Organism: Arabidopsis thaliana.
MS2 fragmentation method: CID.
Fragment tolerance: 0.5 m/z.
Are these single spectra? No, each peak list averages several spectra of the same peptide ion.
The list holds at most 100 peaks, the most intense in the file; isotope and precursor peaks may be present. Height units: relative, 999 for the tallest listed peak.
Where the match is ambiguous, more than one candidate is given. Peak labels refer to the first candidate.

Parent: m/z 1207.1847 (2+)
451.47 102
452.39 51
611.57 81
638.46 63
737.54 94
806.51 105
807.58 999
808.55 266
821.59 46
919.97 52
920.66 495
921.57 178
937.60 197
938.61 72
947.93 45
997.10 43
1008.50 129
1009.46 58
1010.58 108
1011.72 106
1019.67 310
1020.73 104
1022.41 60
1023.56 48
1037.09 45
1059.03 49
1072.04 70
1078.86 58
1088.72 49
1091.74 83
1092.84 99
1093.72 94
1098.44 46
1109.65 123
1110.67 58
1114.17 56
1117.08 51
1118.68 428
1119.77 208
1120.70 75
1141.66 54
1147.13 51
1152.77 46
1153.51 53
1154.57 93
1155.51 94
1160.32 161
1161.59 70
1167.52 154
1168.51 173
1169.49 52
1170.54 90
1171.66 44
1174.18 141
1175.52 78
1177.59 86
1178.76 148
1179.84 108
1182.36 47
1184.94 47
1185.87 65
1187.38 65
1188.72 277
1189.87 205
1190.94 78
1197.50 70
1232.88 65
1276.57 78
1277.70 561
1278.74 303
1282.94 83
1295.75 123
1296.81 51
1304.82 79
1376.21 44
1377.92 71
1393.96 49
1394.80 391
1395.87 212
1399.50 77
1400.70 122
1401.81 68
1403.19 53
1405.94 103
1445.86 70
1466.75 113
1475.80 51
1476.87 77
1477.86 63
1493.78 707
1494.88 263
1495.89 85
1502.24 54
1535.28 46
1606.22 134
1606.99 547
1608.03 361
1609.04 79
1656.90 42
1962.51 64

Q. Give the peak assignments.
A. 451.47 y1 | 611.57 y2 | 807.58 y4 | 920.66 y5 | 1019.67 y6 | 1118.68 y7 | 1304.82 y9 | 1405.94 y10 | 452.39 b1 | 638.46 b3 | 737.54 b4 | 808.55 b5 | 937.60 b6 | 1008.50 b7 | 1109.65 b8 | 1295.75 b10 | 1394.80 b11 | 1493.78 b12 | 1606.99 b13 | 1091.74 b8-H2O | 1178.76 b9-H2O | 1277.70 b10-H2O | 1475.80 b12-H2O | 921.57 y5 isotope | 938.61 b6 isotope | 1009.46 b7 isotope | 1020.73 y6 isotope | 1110.67 b8 isotope | 1119.77 y7 isotope | 1179.84 b9-H2O isotope | 1278.74 b10-H2O isotope | 1296.81 b10 isotope | 1395.87 b11 isotope | 1494.88 b12 isotope | 1608.03 b13 isotope

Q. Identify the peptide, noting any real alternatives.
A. (itraq8)-FGEVAEATSVVVLPVC(cam)K(itraq8)
Reliability: firm, 99%

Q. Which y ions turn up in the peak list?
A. y1, y2, y4, y5, y6, y7, y9 and y10.